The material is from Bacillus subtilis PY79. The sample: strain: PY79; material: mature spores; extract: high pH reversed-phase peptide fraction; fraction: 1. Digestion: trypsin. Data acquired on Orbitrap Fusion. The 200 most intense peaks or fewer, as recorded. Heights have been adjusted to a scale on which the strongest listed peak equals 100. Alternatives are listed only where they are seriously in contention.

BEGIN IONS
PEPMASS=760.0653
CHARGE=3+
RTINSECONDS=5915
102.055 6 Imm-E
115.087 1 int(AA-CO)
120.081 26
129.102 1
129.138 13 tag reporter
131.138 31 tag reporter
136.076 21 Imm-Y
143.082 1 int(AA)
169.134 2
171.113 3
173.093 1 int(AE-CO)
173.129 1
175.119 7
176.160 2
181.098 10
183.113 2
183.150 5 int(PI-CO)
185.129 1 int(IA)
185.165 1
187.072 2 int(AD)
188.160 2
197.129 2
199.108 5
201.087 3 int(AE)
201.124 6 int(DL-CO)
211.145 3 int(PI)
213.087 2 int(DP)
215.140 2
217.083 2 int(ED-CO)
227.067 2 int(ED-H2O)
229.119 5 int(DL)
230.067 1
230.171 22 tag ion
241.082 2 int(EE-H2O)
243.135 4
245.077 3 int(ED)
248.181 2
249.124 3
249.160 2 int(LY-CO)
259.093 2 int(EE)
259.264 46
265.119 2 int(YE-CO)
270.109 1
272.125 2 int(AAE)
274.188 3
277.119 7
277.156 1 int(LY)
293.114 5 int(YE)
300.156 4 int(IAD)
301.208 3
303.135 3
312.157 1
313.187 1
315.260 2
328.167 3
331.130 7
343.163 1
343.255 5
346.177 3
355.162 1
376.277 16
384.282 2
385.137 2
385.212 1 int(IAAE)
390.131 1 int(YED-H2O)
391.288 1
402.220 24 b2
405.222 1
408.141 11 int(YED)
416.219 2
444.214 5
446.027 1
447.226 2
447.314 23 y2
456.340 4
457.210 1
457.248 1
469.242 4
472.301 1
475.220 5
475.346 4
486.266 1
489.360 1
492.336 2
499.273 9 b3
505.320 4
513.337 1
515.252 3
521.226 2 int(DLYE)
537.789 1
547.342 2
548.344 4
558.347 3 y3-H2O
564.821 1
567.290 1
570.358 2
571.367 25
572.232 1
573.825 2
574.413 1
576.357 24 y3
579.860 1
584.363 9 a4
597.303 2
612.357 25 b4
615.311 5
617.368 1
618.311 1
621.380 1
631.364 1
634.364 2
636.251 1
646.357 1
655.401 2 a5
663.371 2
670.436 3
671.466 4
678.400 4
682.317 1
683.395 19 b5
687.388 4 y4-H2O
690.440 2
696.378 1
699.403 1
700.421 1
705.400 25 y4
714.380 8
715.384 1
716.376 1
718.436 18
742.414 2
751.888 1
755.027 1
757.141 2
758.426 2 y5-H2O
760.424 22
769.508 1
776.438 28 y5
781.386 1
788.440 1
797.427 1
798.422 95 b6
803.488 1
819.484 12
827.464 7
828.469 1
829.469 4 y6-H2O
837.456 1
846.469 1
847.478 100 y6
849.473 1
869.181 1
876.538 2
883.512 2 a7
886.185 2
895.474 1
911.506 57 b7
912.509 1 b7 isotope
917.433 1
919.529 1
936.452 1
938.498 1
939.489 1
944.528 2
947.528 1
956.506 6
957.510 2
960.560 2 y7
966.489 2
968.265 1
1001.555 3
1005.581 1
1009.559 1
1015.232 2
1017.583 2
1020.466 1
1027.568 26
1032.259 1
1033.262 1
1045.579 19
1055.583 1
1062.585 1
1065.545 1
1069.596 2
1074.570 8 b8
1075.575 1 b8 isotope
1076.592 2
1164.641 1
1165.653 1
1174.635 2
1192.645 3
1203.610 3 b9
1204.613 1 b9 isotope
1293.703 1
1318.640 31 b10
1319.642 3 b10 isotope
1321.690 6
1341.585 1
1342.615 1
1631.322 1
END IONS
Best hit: (tmt)-GDPIADLYEDIAAEEK(tmt)A (very high)
Mods: a TMT 6/10/11-plex tag on the N-terminus and a TMT 6/10/11-plex tag on K16 | Formula: C95[13C]8H162N20[15N]2O35 | Precursor error: -1.8 ppm | Backbone bonds with an ion: 14 of 16 | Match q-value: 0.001 | From protein: Protein CotJC (cotJC, Q45538) | Residues: 122-138 | Measured neutral mass: 2277.174 Da | Cleavage: one end was not made by the enzyme | Residues whose order the peaks leave open: G1-D2, K16-A17